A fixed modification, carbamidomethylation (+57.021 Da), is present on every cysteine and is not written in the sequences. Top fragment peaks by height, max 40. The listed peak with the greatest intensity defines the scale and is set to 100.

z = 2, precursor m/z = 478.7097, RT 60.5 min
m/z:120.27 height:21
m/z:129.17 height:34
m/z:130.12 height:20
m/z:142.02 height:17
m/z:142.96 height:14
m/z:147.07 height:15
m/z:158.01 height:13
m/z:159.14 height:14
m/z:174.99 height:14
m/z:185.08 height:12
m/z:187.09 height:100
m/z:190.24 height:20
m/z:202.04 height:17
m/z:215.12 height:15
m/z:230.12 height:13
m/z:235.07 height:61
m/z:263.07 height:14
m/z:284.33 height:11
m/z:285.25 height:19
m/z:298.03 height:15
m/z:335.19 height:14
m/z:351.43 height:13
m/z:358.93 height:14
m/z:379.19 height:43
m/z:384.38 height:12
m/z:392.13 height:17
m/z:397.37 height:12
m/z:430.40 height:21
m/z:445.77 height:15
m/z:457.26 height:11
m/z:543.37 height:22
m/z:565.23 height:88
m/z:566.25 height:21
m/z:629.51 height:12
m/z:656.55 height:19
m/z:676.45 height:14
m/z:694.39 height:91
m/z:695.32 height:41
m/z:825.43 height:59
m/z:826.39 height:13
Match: MMEWGFR, probability 99%
PTMs: none
Precursor error: +0.4 ppm
Order not fixed by the main ion series: G5-F6
Matched peaks:
m/z:120.27 height:21 id:Imm-F
m/z:129.17 height:34 id:?
m/z:130.12 height:20 id:?
m/z:142.02 height:17 id:?
m/z:142.96 height:14 id:?
m/z:147.07 height:15 id:?
m/z:158.01 height:13 id:y1-NH3
m/z:159.14 height:14 id:Imm-W
m/z:174.99 height:14 id:y1
m/z:185.08 height:12 id:?
m/z:187.09 height:100 id:?
m/z:190.24 height:20 id:?
m/z:202.04 height:17 id:?
m/z:215.12 height:15 id:?
m/z:230.12 height:13 id:?
m/z:235.07 height:61 id:a2
m/z:263.07 height:14 id:b2
m/z:284.33 height:11 id:?
m/z:285.25 height:19 id:?
m/z:298.03 height:15 id:?
m/z:335.19 height:14 id:?
m/z:351.43 height:13 id:?
m/z:358.93 height:14 id:?
m/z:379.19 height:43 id:y3
m/z:384.38 height:12 id:?
m/z:392.13 height:17 id:b3
m/z:397.37 height:12 id:?
m/z:430.40 height:21 id:?
m/z:445.77 height:15 id:?
m/z:457.26 height:11 id:?
m/z:543.37 height:22 id:?
m/z:565.23 height:88 id:y4
m/z:566.25 height:21 id:y4 iso1
m/z:629.51 height:12 id:?
m/z:656.55 height:19 id:?
m/z:676.45 height:14 id:?
m/z:694.39 height:91 id:y5
m/z:695.32 height:41 id:y5 iso1
m/z:825.43 height:59 id:y6
m/z:826.39 height:13 id:y6 iso1

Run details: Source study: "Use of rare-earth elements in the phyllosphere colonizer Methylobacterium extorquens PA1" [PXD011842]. Taxon: Methylorubrum extorquens PA1. The proteins had been digested by trypsin. Peptides were fragmented with HCD and the spectra were recorded on Orbitrap Fusion. Fragment tolerance: 0.5 m/z.